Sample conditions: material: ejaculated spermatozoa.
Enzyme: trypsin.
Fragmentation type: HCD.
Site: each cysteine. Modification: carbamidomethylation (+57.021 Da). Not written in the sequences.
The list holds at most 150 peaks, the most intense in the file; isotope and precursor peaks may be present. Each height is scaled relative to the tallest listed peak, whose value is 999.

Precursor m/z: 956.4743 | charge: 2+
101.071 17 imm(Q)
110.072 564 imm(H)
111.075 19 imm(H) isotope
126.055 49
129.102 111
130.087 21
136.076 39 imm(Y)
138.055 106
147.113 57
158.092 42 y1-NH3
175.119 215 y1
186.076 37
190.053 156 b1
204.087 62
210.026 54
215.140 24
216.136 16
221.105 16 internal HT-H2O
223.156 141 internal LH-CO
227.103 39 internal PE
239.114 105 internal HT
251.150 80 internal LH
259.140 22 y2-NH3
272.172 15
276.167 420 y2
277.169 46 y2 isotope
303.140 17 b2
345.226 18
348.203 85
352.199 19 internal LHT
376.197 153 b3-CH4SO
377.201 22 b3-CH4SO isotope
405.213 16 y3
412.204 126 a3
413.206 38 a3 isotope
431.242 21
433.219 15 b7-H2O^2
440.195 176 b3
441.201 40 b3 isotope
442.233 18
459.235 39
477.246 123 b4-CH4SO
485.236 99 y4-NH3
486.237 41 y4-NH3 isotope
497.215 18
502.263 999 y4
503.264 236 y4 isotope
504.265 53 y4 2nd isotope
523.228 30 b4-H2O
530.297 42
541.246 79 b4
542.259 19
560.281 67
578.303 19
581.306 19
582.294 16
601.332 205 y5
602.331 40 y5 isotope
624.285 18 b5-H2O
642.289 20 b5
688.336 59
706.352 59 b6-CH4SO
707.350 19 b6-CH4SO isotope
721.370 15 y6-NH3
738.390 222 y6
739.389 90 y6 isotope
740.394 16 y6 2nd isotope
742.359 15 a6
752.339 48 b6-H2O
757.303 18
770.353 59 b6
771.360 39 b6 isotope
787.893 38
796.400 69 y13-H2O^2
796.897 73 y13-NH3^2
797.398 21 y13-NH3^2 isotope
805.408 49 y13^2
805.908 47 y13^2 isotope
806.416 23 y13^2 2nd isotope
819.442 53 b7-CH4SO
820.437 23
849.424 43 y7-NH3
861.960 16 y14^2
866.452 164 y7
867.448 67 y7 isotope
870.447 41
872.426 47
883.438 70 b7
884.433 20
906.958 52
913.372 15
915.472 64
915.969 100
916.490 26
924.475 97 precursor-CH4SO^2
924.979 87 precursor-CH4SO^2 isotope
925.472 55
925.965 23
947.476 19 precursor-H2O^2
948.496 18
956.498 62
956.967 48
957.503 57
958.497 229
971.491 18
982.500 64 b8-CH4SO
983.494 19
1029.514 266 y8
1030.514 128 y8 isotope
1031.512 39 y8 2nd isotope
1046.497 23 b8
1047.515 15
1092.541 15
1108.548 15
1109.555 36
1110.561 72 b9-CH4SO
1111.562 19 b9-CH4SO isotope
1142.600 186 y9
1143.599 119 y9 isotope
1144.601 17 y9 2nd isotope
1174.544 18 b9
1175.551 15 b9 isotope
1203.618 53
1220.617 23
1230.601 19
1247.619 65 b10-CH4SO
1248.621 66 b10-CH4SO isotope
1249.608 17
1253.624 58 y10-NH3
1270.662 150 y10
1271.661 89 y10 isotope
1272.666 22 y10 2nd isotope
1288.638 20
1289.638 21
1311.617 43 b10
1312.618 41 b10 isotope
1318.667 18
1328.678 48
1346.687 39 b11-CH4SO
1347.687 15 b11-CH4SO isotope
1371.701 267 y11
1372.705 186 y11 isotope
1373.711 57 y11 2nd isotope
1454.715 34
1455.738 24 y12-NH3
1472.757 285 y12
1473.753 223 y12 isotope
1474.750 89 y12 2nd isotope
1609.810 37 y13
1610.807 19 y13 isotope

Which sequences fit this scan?
[Acetyl]-M[Oxidation]LHTTQLYQHVPETR
Probability correct: 0.99

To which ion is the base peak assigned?
m/z 502.263 is identified as y4, representing the last 4 residues (PETR), charge 1+.

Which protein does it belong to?
Histone deacetylase 11 (HDAC11, Q96DB2), residues 1 to 15.

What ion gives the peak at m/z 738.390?
Ion: y6. m/z: 738.390. Corresponds to the last 6 residues (HVPETR), charge 1+.

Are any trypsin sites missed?
None present.